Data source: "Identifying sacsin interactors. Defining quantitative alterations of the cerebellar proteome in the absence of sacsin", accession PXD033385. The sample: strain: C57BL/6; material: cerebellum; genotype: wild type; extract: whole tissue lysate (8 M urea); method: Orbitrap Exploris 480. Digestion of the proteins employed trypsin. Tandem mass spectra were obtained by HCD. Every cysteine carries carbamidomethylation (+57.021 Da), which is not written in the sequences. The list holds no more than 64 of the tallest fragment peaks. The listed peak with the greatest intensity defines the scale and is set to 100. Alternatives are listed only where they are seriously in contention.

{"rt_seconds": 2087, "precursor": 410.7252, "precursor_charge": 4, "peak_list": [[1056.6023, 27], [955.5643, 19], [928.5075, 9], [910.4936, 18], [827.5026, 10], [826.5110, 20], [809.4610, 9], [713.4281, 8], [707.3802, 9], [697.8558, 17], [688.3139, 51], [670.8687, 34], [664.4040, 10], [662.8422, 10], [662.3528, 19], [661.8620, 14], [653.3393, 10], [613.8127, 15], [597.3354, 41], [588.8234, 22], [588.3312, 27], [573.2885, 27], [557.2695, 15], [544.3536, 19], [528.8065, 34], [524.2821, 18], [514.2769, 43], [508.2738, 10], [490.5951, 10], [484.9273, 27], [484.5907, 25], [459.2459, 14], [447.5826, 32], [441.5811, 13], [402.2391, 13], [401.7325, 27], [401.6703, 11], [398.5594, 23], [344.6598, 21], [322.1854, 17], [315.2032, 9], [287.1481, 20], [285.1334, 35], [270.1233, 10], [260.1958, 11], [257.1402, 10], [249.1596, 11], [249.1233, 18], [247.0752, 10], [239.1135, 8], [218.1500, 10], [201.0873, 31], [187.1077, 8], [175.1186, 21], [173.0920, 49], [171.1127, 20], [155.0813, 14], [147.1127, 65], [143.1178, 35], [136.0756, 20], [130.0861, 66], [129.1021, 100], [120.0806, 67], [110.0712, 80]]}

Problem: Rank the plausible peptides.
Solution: VAEFHTELERLPAK
Estimated confidence: 99%
Competing matches: none found

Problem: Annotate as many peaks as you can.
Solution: y1-H2O (129.10), H immonium (110.07), F immonium (120.08), y1-NH3 (130.09), y1 (147.11), int. AE-CO (173.09), y13^3+ (514.28), y10^2+ (597.34), a2 (143.12), int. FH (285.13), y9^2+ (528.81), y11^2+ (670.87), y11^3+ (447.58), int. AE (201.09), y9 (1056.60), y10-H2O^2+ (588.33), y10^3+ (398.56), y10-NH3^2+ (588.82), b2 (171.11), y7 (826.51), y11-NH3^2+ (662.35), y8 (955.56), y11-H2O^2+ (661.86), y2 (218.15), y12^3+ (490.60), int. FH-CO (257.14), y3 (315.20), int. HT (239.11), y6 (713.43)

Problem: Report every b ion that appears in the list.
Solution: b2.

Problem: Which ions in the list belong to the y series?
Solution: y1, y2, y3, y6, y7, y8, y9, y10, y11, y12 and y13.

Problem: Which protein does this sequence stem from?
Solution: 26S proteasome non-ATPase regulatory subunit 8 (PSMD8, P48556, Homo sapiens), residues 205 to 218 (shared; other genes: 1).

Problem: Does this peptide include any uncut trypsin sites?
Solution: Total missed: 1 (after R10).